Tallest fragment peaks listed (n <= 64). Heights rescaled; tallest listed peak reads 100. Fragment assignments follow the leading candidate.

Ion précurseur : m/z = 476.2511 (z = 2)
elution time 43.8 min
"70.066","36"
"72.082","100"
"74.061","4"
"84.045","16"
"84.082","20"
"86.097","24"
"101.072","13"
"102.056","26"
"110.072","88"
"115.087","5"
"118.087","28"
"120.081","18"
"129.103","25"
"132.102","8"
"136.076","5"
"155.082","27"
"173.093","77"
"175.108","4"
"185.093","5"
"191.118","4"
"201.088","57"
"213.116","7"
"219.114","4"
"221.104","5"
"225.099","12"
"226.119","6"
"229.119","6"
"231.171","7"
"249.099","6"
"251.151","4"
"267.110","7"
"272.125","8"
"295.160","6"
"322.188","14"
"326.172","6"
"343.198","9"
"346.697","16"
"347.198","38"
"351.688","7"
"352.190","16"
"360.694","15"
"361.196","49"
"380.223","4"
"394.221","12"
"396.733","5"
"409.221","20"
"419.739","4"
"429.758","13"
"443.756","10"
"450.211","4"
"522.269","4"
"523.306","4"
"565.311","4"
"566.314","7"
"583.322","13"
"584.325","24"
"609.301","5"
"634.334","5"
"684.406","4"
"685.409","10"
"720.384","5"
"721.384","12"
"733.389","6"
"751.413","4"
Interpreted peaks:
m/z 70.066: P immonium
m/z 72.082: V immonium
m/z 84.045: E-H2O immonium
m/z 86.097: L/I immonium
m/z 101.072: Q immonium
m/z 102.056: E immonium
m/z 110.072: H immonium
m/z 118.087: y1
m/z 173.093: a2
m/z 185.093: int SP
m/z 201.088: b2
m/z 225.099: int HS
m/z 226.119: int PQ
m/z 229.119: y2-NH3
m/z 251.151: int IH
m/z 272.125: b3
m/z 322.188: int AIH
m/z 326.172: y3-NH3
m/z 343.198: y3
m/z 409.221: int AIHS
m/z 450.211: int HSPQ
m/z 522.269: b5
m/z 609.301: b6
m/z 751.413: y7
Call: AEAIHSPQV
Est. probability: 0.99
Mods: none; Theoretical neutral mass: 950.4821 Da; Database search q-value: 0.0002; Neutral mass: 950.488 Da; Order not fixed by the main ion series: A1-E2, I4-H5, P7-Q8

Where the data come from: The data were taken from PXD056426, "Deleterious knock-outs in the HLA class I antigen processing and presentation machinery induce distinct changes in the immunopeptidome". Sample organism: Homo sapiens. Recorded for this sample: strain: HAP1; material: cultured cells; extract: HLA class I immunopeptides (W6/32 immunoprecipitation). The peptides were measured without protease digestion. Instrument used: Q Exactive HF. Fragmentation used: HCD.